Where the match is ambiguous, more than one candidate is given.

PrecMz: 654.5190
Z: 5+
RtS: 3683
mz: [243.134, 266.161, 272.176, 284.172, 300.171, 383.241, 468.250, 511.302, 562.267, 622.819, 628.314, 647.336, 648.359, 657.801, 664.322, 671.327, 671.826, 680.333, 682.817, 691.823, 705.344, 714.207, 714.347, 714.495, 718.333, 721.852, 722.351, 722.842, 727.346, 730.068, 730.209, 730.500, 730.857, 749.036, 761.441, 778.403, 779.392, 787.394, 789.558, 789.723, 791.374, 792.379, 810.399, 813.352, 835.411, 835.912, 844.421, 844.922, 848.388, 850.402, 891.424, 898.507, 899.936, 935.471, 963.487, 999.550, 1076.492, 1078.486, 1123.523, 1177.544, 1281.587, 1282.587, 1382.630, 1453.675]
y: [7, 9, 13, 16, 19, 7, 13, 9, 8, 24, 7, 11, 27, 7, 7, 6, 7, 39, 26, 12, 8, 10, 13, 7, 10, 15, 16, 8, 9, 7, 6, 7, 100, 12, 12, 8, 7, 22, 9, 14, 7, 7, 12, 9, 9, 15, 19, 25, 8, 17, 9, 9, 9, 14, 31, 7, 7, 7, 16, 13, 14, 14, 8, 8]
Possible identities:
#1 LWFRC(cam)SLC(cam)SATAQNLTDMNTHIHQVHK, 99%
Molecular formula: C140H218N44O41S3 | Precursor error: +3.0 ppm | Bonds covered: 20 of 26 | Protein: E3 SUMO-protein ligase ZNF451 (ZNF451, Q9Y4E5) | Protein positions: 751-777 | Organism: Homo sapiens | Precursor neutral mass: 3267.559 Da | Order not shown by the fragments: L1-W2, F3-S6, S9-A10, H26-K27
Annotation: 266.161 is y2-H2O; 272.176 is a2; 284.172 is y2; 300.171 is b2; 383.241 is y3; 511.302 is y4; 562.267 is b8^2; 622.819 is y10^2; 648.359 is y5; 671.327 is y11-H2O^2; 671.826 is y11-NH3^2; 680.333 is y11^2; 682.817 is b11-H2O^2; 691.823 is b11^2; 718.333 is b12-H2O^2; 721.852 is y12-H2O^2; 722.351 is y12-NH3^2; 727.346 is b12^2; 730.857 is y12^2; 761.441 is y6; 778.403 is y13-H2O^2; 787.394 is y13^2; 791.374 is b13^2; 835.411 is y14-H2O^2; 835.912 is y14-NH3^2; 844.421 is y14^2; 844.922 is y14^2+i; 848.388 is b14^2; 850.402 is b6; 898.507 is y7; 899.936 is y15-NH3^2; 963.487 is b7; 999.550 is y8; 1078.486 is b18^2; 1123.523 is b8; 1281.587 is b10; 1282.587 is b10+i; 1382.630 is b11; 1453.675 is b12

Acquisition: The biological source of the sample is Homo sapiens. Conditions of this sample: strain: U2OS; treatment: untreated; time: 0 h; extract: His10-SUMO-2 conjugate purification (denaturing). Protein cleavage by trypsin. Fragmentation method: HCD.